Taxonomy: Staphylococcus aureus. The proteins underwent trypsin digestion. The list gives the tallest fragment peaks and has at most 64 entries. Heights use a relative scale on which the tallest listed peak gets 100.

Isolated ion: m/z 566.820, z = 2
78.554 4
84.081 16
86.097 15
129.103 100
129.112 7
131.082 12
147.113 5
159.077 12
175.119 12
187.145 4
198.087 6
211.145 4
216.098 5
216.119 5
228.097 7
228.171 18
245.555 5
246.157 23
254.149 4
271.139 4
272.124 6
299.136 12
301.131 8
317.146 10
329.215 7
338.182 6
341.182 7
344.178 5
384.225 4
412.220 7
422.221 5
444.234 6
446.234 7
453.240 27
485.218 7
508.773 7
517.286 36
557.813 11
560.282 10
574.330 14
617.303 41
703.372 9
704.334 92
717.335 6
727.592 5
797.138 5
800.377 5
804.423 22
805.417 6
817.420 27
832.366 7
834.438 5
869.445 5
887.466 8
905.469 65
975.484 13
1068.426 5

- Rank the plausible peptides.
  VKTTEKAEAR
Probability correct: 99%

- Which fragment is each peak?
  175.119 y1; 246.157 y2; 446.234 y4; 574.330 y5; 703.372 y6; 804.423 y7; 905.469 y8; 453.240 y8^2; 517.286 y9^2; 228.171 b2; 329.215 b3; 887.466 b8; 444.234 y8-H2O^2; 508.773 y9-NH3^2; 211.145 b2-NH3; 557.813 p-H2O^2; 272.124 internal AEA; 84.081 immonium K-NH3; 129.112 immonium R
Another precursor seems to contribute: ASGTLSGGEAQR [z=2] - 159.077 b2; 216.098 b3; 317.146 b4; 560.282 y5; 617.303 y6; 704.334 y7; 817.420 y8; 975.484 y10